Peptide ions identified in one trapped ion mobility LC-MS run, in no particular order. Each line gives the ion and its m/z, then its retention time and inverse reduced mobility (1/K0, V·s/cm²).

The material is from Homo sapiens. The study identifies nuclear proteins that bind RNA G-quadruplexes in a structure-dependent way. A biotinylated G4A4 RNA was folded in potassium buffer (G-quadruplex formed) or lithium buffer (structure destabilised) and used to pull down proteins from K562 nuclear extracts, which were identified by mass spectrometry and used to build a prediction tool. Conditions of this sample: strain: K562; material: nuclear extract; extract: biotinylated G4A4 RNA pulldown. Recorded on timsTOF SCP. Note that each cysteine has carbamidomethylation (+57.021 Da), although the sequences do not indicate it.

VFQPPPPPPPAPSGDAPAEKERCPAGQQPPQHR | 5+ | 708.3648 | 15.7 min | 0.987
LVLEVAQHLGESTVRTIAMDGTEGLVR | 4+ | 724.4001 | 41.4 min | 0.947
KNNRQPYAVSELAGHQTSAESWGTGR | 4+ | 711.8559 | 19.3 min | 0.936
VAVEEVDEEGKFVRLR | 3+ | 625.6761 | 21.8 min | 0.893
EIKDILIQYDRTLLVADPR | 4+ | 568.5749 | 36.4 min | 0.824
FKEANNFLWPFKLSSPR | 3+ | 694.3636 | 34.0 min | 0.939
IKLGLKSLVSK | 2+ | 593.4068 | 20.1 min | 0.933
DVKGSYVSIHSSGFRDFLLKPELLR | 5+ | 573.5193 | 32.0 min | 0.876
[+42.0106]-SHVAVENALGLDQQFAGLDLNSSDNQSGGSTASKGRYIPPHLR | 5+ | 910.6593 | 31.7 min | 1.078
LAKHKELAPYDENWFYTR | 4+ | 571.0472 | 24.1 min | 0.868
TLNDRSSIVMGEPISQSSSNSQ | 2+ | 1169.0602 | 22.9 min | 1.228
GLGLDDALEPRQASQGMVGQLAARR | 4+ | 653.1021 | 28.0 min | 0.916
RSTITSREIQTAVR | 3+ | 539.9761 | 14.2 min | 0.850
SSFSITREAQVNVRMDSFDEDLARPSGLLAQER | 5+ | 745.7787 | 32.1 min | 0.974
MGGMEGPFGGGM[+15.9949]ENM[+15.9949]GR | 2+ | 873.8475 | 22.7 min | 1.045
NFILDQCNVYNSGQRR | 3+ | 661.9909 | 23.8 min | 0.893
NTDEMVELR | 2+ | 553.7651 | 19.8 min | 0.872
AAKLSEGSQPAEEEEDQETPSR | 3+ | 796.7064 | 13.0 min | 0.869
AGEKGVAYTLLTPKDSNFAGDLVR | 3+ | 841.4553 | 30.0 min | 0.992
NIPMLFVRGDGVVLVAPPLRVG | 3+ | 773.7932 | 41.9 min | 1.016
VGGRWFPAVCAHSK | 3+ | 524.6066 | 19.5 min | 0.816
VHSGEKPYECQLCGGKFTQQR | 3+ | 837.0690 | 15.1 min | 1.009
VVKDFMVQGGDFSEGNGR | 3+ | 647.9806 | 23.2 min | 0.863
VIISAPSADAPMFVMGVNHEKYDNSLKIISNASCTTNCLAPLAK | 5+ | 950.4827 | 35.9 min | 1.107
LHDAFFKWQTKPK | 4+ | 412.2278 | 19.1 min | 0.753
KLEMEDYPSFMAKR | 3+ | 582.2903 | 23.9 min | 0.865
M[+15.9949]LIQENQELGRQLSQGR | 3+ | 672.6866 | 21.4 min | 0.935
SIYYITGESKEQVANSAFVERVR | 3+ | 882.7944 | 25.7 min | 1.071
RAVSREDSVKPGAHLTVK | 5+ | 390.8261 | 9.7 min | 0.756
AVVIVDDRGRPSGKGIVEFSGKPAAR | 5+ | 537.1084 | 18.1 min | 0.894
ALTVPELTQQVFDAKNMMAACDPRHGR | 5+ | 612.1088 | 34.9 min | 0.834
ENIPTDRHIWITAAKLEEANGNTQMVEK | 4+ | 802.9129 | 27.6 min | 1.031
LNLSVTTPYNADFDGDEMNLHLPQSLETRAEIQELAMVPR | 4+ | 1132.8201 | 41.7 min | 1.051
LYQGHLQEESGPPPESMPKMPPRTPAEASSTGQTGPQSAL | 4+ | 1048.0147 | 23.2 min | 0.980
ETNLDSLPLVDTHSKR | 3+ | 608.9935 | 21.8 min | 0.874
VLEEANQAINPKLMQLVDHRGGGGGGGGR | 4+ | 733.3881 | 25.8 min | 0.948
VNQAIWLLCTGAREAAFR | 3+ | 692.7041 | 36.4 min | 0.937
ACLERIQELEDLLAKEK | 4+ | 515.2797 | 33.7 min | 0.798
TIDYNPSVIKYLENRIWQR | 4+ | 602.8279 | 38.5 min | 0.842
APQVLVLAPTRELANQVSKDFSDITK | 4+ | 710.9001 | 41.0 min | 0.957
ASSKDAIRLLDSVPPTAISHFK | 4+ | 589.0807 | 30.0 min | 0.849
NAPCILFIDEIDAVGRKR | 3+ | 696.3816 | 35.3 min | 0.885